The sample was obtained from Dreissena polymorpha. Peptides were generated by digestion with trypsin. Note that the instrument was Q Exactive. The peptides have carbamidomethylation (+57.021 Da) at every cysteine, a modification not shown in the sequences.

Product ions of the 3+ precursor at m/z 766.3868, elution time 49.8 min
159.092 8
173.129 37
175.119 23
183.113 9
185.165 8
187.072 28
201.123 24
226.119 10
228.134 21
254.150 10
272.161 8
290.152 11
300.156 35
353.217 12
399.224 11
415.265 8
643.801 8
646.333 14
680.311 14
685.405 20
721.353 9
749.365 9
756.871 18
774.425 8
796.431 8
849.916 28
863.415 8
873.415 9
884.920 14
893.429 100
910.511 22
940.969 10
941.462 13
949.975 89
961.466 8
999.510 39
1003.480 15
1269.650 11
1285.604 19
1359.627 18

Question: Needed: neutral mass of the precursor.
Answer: A neutral mass of 2296.139 Da follows from (m/z − 1.00728) × 3.

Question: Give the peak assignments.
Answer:
- 175.119: y1 +R
- 1003.480: y9
- 1285.604: y12 +PGQ
- 721.353: y13 2+ +R
- 756.871: y14 2+ +A
- 849.916: y15 2+ +W
- 893.429: y16 2+ +S
- 949.975: y17 2+ +L
- 999.510: y18 2+ +V
- 187.072: b2 +EG
- 300.156: b3 +I
- 399.224: b4 +V
- 884.920: y16-NH3 2+
- 940.969: y17-H2O 2+
- 941.462: y17-NH3 2+
- 272.161: a3
- 173.129: internal LS-CO
- 183.113: internal LS-H2O
- 201.123: internal LS
- 159.092: immonium W

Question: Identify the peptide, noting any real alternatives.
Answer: EGIVLSWARPGQGGYSHVNNR
Est. probability: 0.99

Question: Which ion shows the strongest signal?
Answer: m/z 893.429 is due to y16 2+, that is, the last 16 residues (SWARPGQGGYSHVNNR), charge 2+.

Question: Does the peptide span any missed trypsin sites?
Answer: The peptide contains none.

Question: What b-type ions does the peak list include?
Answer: b2, b3 and b4.

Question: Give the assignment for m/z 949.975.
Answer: The annotation at m/z 949.975 is y17 2+, which stands for the last 17 residues (LSWARPGQGGYSHVNNR), charge 2+.